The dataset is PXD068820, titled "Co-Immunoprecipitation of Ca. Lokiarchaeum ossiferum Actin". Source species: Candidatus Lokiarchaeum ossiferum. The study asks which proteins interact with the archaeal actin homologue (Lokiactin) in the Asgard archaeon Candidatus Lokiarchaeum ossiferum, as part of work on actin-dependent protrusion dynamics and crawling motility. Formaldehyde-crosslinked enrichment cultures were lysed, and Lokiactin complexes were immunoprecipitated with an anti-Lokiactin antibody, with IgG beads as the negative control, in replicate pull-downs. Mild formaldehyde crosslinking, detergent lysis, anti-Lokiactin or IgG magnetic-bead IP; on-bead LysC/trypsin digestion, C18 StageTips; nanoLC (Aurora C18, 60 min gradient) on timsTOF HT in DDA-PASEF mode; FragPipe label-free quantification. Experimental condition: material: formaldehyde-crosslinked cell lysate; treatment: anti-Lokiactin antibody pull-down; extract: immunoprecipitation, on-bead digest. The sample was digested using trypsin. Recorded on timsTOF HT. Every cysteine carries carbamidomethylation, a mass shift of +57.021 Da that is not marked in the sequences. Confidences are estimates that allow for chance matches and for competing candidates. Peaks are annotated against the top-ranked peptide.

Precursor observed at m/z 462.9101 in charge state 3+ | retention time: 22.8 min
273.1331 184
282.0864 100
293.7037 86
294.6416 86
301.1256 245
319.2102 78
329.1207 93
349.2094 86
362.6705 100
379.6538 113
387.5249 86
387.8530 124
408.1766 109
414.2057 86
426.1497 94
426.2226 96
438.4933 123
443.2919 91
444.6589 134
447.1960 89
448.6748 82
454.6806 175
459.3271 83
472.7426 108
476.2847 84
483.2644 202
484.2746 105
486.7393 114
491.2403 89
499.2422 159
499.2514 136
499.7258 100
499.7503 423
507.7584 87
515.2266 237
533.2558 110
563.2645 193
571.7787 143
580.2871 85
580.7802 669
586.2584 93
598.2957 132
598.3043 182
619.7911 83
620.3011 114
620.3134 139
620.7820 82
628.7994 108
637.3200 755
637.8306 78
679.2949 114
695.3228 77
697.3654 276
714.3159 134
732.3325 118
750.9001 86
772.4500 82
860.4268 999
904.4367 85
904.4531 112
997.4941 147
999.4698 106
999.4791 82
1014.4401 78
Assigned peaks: 483.2644 = y4 | 499.2422 = y8²⁺ | 515.2266 = internal-HYVD | 563.2645 = internal-YHYV | 571.7787 = y9-H2O²⁺ | 580.2871 = y5-H2O | 580.7802 = y9²⁺ | 598.2957 = y5 | 628.7994 = y10-NH3²⁺ | 637.3200 = y10²⁺ | 697.3654 = y6 | 860.4268 = y7 | 904.4531 = b7 | 997.4941 = y8
Peptide call: ILYHYVDHAQK
Chance of being right: 99%
Competing matches: none in contention
PTMs: none
Chemical formula: C65H95N17O17
Monoisotopic mass: 1385.7092 Da
Explained intensity: 43%
Bond coverage: 7 of 10
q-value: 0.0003
From protein: S-adenosyl-L-methionine-dependent tRNA 4-demethylwyosine synthase (NEF87_001421, A0ABY6HRE5)
Residues: 147-157
Taxon: Candidatus Lokiarchaeum
Order not fixed by the main ion series: H8-K11